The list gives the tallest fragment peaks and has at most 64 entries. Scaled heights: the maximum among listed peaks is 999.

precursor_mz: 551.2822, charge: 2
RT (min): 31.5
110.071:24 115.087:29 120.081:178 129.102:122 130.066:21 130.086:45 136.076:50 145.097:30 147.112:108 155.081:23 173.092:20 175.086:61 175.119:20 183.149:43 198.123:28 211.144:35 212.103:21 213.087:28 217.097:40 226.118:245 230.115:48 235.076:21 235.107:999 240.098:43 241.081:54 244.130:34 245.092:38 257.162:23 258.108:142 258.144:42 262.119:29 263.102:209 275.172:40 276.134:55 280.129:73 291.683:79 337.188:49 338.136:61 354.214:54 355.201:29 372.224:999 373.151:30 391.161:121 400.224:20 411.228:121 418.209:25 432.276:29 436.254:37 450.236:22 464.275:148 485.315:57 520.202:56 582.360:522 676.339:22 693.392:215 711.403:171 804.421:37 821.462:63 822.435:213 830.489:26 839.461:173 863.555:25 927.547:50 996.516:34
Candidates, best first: {"DFQEPLPQK": "99%"}
Modified residues: none
Chemical formula: C50H76N12O16
Calculated mass: 1100.5502 Da
Protein match: Microtubule-associated protein 1A (Map1a, Q9QYR6)
Location: 1728-1736
Organism: Mus musculus
Residues whose order the peaks leave open: D1-F2, P5-L6
Assigned peaks: 120.08 Imm-F; 129.10 y1-H2O; 130.09 y1-NH3; 147.11 y1; 183.15 PL-CO internal; 198.12 PQ-CO internal; 211.14 PL internal; 226.12 PQ internal; 230.12 QE-CO internal; 235.11 a2; 240.10 QE-H2O internal; 245.09 b2-H2O; 257.16 y2-H2O; 258.11 QE internal; 258.14 y2-NH3; 263.10 b2; 275.17 y2; 276.13 FQ internal; 291.68 y5 2+; 354.21 y3-H2O; 355.20 y3-NH3; 372.22 y3; 373.15 b3-H2O; 391.16 b3; 411.23 y7-H2O 2+; 436.25 PLPQ internal; 520.20 b4; 582.36 y5; 693.39 y6-H2O; 711.40 y6; 822.44 y7-NH3; 839.46 y7

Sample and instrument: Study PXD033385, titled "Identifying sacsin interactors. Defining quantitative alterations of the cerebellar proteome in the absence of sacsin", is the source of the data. Species in the dataset: Homo sapiens and Mus musculus. Conditions of this sample: strain: C57BL/6; material: cerebellum; genotype: Sacs knockout; extract: whole tissue lysate (8 M urea); method: Orbitrap Exploris 480. The peptides result from digestion with trypsin. Precursor fragmentation: HCD.